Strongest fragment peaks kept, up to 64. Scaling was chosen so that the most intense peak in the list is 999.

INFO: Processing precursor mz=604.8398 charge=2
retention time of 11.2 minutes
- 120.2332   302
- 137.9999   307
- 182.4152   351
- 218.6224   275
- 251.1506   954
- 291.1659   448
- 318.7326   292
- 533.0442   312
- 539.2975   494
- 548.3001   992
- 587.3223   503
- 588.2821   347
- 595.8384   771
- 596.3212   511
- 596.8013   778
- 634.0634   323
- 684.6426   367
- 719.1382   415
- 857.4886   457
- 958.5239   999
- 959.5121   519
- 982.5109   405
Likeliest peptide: LHTLRPAEGSK
Estimated confidence: 90%
Modifications: none
Formula: C52H89N17O16
Error: -1.9 ppm
Bond coverage: 4 of 10
Protein match: Large ribosomal subunit protein uL15 (rplO, A0A4P9C8A2)
Location: 3-13
Taxon: Eubacterium maltosivorans
Residues whose order the peaks leave open: L4-E8, G9-K11
Peak annotations: 958.5239 y9 | 548.3001 y10 2+ | 251.1506 b2 | 595.8384 precursor-H2O 2+ | 596.3212 precursor-NH3 2+ | 539.2975 y10-H2O 2+ | 857.4886 y8 | 291.1659 y3

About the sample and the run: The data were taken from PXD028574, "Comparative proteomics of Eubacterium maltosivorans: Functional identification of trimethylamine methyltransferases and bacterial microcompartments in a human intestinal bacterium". The sample is from Eubacterium maltosivorans. The sample: material: cells; medium: basal medium with 2.5 g/L peptone and 2.5 g/L yeast extract; time: late exponential phase. The protein sample was treated with trypsin for digestion. Instrument and fragmentation method: Orbitrap Exploris 480, HCD.